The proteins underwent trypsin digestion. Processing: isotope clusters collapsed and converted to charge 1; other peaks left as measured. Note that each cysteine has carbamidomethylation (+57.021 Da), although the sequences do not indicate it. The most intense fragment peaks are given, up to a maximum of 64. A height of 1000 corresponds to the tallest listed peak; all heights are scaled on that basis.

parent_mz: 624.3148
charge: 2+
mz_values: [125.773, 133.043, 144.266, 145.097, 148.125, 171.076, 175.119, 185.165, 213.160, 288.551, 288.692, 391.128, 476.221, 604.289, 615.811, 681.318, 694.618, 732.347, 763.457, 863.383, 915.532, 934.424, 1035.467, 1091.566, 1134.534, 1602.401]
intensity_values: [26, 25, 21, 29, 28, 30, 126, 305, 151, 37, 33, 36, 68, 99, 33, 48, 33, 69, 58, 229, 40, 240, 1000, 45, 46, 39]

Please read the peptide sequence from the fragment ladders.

Neutral precursor mass: 1246.615 Da, from m/z 624.3148 at charge 2+.

The y ladder begins at 19.018 (water plus a proton) and is read from the C-terminus:
y1 175.119: +156.101 = R
y3 476.221: +301.102 = perhaps D + W (order unknown)
y4 604.289: +128.068 = Q
y5 732.347: +128.058 = Q
y6 863.383: +131.036 = M
y7 934.424: +71.041 = A
y8 1035.467: +101.043 = T
y9 1134.534: +99.067 = V
Last y ion to whole peptide (MH+): 113.09 = L/I

Together the steps give LVTAMQQ{301.102}R, with each open stretch written as its mass. Each L may be isoleucine.

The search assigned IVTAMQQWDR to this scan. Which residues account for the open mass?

301.102: WD, 301.106 by calculation
Whole peptide: calculated 1246.613 Da, measured 1246.615.

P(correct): 0.99
Fragment annotation: 1035.467 (y8) | 185.165 (a2) | 934.424 (y7) | 863.383 (y6) | 213.160 (b2) | 175.119 (y1) | 604.289 (y4) | 732.347 (y5) | 476.221 (y3) | 1134.534 (y9) | 615.811 (parent-NH3 2+)